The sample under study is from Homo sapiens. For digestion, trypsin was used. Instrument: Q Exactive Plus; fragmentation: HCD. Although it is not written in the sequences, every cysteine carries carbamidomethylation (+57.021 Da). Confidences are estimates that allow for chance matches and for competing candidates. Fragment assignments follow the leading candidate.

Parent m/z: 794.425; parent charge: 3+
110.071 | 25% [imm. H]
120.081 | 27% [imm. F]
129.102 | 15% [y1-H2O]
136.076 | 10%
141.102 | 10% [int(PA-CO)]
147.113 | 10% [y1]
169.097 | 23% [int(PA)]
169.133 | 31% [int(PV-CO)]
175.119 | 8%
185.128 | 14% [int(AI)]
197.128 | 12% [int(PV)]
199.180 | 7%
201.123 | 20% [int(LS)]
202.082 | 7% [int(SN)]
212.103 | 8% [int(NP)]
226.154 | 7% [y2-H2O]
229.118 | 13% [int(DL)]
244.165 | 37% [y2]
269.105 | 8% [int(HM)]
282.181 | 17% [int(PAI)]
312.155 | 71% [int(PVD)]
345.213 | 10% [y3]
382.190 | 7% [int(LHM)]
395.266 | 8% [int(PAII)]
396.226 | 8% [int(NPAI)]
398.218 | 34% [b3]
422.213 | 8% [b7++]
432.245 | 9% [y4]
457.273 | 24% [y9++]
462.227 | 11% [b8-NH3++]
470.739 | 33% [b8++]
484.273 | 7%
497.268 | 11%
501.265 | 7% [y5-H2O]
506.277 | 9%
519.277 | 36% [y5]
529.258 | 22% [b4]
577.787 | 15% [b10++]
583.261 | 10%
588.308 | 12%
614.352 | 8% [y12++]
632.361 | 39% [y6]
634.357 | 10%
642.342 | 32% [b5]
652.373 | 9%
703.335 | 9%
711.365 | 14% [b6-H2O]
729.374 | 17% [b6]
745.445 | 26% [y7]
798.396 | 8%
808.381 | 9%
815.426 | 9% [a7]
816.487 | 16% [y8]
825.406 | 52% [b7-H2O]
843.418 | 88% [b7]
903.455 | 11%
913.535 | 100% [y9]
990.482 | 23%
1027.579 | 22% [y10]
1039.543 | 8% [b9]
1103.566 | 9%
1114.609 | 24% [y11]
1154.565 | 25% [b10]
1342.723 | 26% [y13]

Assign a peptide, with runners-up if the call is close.
FLHMLSNPVDLSNPAIISSTPK
Confidence: almost certain

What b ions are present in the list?
b3, b4, b5, b6, b7, b8, b9 and b10.

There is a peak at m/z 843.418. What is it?
Peak m/z 843.418 -> b7: the first 7 residues (FLHMLSN), charge 1+.

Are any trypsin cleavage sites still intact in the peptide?
Zero missed sites.